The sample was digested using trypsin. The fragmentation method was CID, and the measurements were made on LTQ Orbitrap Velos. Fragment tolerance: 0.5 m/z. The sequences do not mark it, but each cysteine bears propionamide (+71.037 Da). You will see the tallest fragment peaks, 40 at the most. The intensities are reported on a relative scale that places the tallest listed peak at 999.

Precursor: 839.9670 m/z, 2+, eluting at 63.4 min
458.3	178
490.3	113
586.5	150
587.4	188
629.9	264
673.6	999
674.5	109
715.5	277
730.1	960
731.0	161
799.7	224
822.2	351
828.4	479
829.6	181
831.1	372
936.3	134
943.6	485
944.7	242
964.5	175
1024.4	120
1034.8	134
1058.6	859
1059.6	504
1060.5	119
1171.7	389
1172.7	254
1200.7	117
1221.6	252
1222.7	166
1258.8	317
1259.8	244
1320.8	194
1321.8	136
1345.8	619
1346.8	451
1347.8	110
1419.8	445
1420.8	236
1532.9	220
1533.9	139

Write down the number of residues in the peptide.
15 residues in total.

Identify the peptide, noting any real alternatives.
- GYISSLDDIKEVVLK (99%)

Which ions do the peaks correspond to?
y4 = 458.3; b5-H2O = 490.3; y10^2 = 586.5; y5 = 587.4; y11^2 = 629.9; y12^2 = 673.6; y6 = 715.5; y13^2 = 730.1; y7 = 828.4; precursor-H2O^2 = 831.1; y8 = 943.6; y8 iso1 = 944.7; b9 = 964.5; y9 = 1058.6; y9 iso1 = 1059.6; y10 = 1171.7; y10 iso1 = 1172.7; b11 = 1221.6; b11 iso1 = 1222.7; y11 = 1258.8; y11 iso1 = 1259.8; b12 = 1320.8; b12 iso1 = 1321.8; y12 = 1345.8; y12 iso1 = 1346.8; b13 = 1419.8; b13 iso1 = 1420.8; b14 = 1532.9; b14 iso1 = 1533.9

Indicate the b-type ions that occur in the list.
b9, b11, b12, b13 and b14.

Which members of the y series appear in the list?
y4, y5, y6, y7, y8, y9, y10, y11, y12 and y13.

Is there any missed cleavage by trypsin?
1 skipped, after K10.